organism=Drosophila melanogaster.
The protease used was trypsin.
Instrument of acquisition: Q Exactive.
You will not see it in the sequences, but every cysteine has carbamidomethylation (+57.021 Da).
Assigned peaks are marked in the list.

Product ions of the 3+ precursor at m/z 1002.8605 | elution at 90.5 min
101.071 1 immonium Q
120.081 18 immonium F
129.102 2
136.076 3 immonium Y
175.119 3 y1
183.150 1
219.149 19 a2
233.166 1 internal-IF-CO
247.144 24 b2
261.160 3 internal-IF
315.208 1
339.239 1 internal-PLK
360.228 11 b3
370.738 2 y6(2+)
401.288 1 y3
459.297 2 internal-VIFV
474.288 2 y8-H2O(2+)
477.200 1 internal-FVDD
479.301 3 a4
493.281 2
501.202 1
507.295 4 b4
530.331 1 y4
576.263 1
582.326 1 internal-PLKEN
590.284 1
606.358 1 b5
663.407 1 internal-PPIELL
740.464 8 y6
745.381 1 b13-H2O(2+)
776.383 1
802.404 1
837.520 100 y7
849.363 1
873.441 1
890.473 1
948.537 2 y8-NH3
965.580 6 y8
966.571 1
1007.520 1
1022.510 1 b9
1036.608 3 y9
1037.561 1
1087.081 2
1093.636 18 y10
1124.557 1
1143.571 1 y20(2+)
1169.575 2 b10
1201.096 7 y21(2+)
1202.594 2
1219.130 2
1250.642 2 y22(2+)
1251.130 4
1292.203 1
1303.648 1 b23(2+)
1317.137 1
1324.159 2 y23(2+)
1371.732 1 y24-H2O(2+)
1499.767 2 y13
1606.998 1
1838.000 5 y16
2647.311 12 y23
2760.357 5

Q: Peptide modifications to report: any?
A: Yes, it is modified: oxidation on M10.

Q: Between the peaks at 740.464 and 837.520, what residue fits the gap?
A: The peaks are 97.056 apart, matching proline (P) with residue mass 97.053.

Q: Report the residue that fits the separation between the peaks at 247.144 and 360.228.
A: Peak-to-peak difference 113.084; matches leucine or isoleucine (L/I), residue mass 113.084.

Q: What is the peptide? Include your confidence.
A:
  FVIFVDDVSM[+15.9949]PLKENYGAQPPIELLR - 0.99

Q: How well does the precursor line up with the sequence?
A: The expected m/z is 1002.8597, making the error +0.8 ppm.